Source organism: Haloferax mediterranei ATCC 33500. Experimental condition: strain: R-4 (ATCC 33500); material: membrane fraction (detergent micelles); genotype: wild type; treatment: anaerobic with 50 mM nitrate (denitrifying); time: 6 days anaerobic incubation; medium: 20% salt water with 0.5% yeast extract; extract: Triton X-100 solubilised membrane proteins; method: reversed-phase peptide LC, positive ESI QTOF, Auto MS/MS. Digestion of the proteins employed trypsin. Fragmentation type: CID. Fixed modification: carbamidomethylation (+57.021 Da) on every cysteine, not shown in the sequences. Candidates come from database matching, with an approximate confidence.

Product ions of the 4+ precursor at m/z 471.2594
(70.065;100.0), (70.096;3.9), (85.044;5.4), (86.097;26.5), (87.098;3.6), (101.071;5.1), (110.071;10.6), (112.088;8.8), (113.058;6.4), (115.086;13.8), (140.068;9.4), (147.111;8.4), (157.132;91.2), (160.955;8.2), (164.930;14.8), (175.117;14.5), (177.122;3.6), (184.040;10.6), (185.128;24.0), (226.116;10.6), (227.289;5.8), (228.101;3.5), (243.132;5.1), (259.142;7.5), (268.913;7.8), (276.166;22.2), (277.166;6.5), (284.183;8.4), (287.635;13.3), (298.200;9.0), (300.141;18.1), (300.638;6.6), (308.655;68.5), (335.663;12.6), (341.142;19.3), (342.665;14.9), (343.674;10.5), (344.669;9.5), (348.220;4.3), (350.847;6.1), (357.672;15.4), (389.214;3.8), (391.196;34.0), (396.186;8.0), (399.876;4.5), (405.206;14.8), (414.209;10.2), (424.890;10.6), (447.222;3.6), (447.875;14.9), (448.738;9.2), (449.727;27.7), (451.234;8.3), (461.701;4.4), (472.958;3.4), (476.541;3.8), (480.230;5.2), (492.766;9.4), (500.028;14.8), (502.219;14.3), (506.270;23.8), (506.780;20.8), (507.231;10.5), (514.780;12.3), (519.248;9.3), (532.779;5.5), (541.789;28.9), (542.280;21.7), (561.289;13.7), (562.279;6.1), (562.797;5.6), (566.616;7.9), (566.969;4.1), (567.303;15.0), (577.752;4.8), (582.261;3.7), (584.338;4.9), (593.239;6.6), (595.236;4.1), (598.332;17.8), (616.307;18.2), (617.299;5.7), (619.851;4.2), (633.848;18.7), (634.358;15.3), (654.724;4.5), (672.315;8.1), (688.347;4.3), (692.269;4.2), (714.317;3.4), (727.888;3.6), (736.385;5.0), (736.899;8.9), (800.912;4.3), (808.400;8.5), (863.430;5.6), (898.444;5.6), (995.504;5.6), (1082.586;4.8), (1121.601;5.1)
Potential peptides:
1. AIPEHNVHLALAPQDTR | 90%
PTMs: none
Formula: C82H132N26O25
Theoretical neutral mass: 1880.9857 Da
Precursor error: +12.1 ppm
Share of listed intensity explained: 54%
Backbone bonds with an ion: 13 of 16
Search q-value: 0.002
From protein: Nitrous-oxide reductase (nosZ, I3R9L6)
Cleavage: one end was not made by the enzyme
Marked peaks: imm. P 70.065, imm. L/I 86.097, imm. L/I isotope 87.098, imm. Q 101.071, imm. H 110.071, imm. R-NH3 112.088, a2+ 157.132, y1+ 175.117, b2+ 185.128, internal-PQ 226.116, y2-NH3+ 259.142, y2+ 276.166, y5-NH3++ 300.141, y5++ 308.655, y6-NH3++ 335.663, internal-PQD 341.142, y3+ 391.196, b8++ 449.727, y4-NH3+ 502.219, b9++ 506.270, y4+ 519.248, b10-H2O++ 532.779, b10++ 541.789, b11++ 598.332, y5+ 616.307, b12++ 633.848, y13++ 736.385, y14++ 800.912, b8+ 898.444, y10+ 1121.601